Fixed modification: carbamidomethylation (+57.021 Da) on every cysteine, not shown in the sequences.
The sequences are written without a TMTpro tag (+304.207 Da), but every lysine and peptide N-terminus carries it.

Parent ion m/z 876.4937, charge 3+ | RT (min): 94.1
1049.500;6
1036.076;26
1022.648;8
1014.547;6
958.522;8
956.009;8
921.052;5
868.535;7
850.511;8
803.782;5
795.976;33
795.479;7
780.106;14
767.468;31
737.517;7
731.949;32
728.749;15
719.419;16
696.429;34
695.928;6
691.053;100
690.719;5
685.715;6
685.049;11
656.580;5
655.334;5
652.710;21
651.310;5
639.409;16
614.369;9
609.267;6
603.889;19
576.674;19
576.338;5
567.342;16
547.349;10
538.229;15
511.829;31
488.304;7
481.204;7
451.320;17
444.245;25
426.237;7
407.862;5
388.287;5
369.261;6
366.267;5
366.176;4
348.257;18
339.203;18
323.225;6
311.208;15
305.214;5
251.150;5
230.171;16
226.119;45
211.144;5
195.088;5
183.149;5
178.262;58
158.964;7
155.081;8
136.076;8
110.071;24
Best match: KVADALANAAGHLDDLPGALS - near certain
Modifications: only the fixed ones | Elemental formula: C103[13C]14H193N27[15N]4O36 | Precursor mass error: +0.7 ppm | Bonds covered: 12 of 20 | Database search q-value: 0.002 | Cleavage: one end was not made by the enzyme | Stretches of unproven order: V2-D4, H12-L13, P17-S21
Fragment matches: y5 at 444.25, b1 at 737.52, b1(2+) at 369.26, b4 at 1022.65, b4(2+) at 511.83, b5(2+) at 547.35, b6(2+) at 603.89, b7(2+) at 639.41, b8(2+) at 696.43, b9(2+) at 731.95, b10(2+) at 767.47, b11(2+) at 795.98, b13(2+) at 921.05, b15(2+) at 1036.08, y5-H2O at 426.24, internal PGA at 226.12, internal LPGA at 339.20, internal HLD at 366.18, internal HLDD at 481.20, immonium H at 110.07, whole tag at 305.21

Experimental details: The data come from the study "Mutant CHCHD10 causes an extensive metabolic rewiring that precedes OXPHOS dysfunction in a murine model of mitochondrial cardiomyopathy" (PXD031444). Organism of origin: Mus musculus. Sample conditions: material: heart. Cleaved with trypsin. Spectra were recorded on Orbitrap Fusion Lumos using HCD fragmentation.